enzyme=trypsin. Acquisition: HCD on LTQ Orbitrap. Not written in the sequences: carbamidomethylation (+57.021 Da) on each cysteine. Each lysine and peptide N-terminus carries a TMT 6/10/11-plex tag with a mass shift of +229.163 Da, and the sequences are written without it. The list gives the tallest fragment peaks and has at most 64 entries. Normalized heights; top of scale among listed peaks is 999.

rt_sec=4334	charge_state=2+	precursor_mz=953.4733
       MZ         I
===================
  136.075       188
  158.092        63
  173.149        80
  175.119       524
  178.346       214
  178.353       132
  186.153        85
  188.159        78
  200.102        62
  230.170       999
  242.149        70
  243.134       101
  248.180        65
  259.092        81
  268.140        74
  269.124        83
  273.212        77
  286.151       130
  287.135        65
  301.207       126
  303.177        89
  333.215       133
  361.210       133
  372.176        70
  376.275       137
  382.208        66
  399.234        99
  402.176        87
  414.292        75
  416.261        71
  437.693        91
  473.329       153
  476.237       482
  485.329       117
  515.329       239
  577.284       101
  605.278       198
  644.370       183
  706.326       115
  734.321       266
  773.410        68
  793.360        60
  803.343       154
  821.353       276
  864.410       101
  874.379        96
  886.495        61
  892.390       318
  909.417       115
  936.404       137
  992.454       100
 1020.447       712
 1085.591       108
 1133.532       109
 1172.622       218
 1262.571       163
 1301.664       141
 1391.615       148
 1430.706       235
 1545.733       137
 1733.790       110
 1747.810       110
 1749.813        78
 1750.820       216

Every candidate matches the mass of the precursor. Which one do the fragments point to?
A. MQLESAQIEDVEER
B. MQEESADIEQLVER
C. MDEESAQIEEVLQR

C (MDEESAQIEEVLQR).

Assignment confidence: 99%
Marked peaks:
| m/z | ion |
|---|---|
| 175.119 | y1 |
| 303.177 | y2 |
| 416.261 | y3 |
| 515.329 | y4 |
| 644.370 | y5 |
| 773.410 | y6 |
| 886.495 | y7 |
| 1085.591 | y9 |
| 1172.622 | y10 |
| 1301.664 | y11 |
| 1430.706 | y12 |
| 1545.733 | y13 |
| 361.210 | b1 |
| 476.237 | b2 |
| 605.278 | b3 |
| 734.321 | b4 |
| 821.353 | b5 |
| 892.390 | b6 |
| 1020.447 | b7 |
| 1133.532 | b8 |
| 1262.571 | b9 |
| 1391.615 | b10 |
| 158.092 | y1-17 |
| 286.151 | y2-17 |
| 399.234 | y3-17 |
| 803.343 | b5-18 |
| 874.379 | b6-18 |
| 333.215 | a1 |
| 577.284 | a3 |
| 706.326 | a4 |
| 793.360 | a5 |
| 992.454 | a7 |
| 200.102 | int AQ |
| 242.149 | int QI |
| 243.134 | int IE |
| 259.092 | int EE |
| 269.124 | int SAQ-18 |
| 287.135 | int SAQ |
| 372.176 | int IEE |
| 230.170 | cleaved tag |